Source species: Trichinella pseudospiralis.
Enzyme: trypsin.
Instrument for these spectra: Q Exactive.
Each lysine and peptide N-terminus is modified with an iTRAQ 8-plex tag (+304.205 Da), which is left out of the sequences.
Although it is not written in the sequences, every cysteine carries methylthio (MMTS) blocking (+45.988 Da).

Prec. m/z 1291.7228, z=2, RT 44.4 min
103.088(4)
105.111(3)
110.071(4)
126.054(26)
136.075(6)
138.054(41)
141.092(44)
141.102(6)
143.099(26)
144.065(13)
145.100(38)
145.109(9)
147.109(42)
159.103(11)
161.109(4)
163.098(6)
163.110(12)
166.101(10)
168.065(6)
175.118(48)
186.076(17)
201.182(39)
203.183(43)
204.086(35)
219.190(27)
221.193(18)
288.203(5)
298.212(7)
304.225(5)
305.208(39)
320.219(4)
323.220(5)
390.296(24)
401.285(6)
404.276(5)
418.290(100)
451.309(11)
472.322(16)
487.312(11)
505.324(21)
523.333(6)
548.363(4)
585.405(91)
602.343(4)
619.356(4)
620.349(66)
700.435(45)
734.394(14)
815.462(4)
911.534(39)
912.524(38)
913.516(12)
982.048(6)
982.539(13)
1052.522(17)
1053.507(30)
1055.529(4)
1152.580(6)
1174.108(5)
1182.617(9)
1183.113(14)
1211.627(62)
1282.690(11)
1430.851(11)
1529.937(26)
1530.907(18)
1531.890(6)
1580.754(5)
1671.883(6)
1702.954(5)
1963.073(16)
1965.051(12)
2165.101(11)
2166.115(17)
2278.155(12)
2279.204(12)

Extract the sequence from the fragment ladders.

A neutral mass of 2581.431 Da follows from the precursor at m/z 1291.7228 with charge 2+.

Here is the y series, read from the C-terminus and starting from water plus a proton (19.018):
y1 175.118: +156.100 = R
y2 288.203: +113.085 = L/I
y3 401.285: +113.082 = L/I
y4 472.322: +71.037 = A
y5 585.405: +113.083 = L/I
y6 700.435: +115.030 = D
y8 911.534: +211.099 = a gap consistent with N + P
y10 1430.851: +519.317 = a gap consistent with K(+304.21) + S
y11 1529.937: +99.086 = V
Last y ion to whole peptide (MH+): 1052.50 = an unread stretch

b series | from N-terminus | start H+ (1.007):
b1 418.290: +417.283 = L/I with the terminal +304.21
b2 505.324: +87.034 = S
b3 620.349: +115.025 = D
b4 734.394: +114.045 = N
b? 1053.507: +319.113 = an unread stretch
b? 1152.580: +99.073 = V

Reading, N- to C-terminus: LSDN<319.113>V<519.317><211.099>DLALLR (unresolved stretches are given as masses). Any L could be I.

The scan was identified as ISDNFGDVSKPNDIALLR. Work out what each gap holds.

- FGD: calculated 319.117, observed 319.113
- SK(+304.21): calculated 519.332, observed 519.317
- PN: calculated 211.096, observed 211.099
The whole peptide comes to 2581.433 Da, against 2581.431 measured.

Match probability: 0.99
Fragment annotation: y1 (175.118) | y2 (288.203) | y3 (401.285) | y4 (472.322) | y5 (585.405) | y6 (700.435) | y8 (911.534) | y10 (1430.851) | y11 (1529.937) | y15 (1963.073) | y15 2+ (982.048) | b1 (418.290) | b2 (505.324) | b3 (620.349) | b4 (734.394) | b7 (1053.507) | b8 (1152.580) | b10 (1671.883) | b2-H2O (487.312) | b3-H2O (602.343) | b15-NH3 (2165.101) | a1 (390.296) | p-H2O 2+ (1282.690) | int. IAL (298.212) | b15-NH3 iso1 (2166.115)